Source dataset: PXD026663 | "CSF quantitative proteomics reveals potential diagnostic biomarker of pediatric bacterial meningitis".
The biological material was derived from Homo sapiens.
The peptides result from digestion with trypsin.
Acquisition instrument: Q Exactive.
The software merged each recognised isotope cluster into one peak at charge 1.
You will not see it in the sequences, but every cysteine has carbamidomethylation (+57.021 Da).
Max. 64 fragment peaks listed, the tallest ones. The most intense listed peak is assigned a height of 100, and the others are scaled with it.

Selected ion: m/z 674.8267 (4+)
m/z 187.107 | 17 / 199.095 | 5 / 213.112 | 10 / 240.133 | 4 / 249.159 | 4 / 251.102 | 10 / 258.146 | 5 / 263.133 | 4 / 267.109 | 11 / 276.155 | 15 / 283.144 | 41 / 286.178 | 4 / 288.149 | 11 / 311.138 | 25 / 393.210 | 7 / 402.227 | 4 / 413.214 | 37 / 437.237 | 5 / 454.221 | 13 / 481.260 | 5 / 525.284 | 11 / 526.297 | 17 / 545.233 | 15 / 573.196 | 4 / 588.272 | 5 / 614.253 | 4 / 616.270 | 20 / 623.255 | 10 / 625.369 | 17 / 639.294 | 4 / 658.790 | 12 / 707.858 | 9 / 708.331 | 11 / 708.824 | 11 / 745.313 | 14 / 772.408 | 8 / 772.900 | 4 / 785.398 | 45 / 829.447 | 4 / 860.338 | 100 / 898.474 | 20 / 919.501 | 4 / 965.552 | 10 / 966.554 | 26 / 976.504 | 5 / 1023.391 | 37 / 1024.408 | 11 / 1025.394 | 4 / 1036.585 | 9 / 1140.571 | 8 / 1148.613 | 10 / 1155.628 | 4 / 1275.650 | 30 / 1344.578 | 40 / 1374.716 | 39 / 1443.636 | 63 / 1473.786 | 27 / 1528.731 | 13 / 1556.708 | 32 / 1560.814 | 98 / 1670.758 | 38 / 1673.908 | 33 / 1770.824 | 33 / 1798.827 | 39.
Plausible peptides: unknown
Neutral mass: 2695.278 Da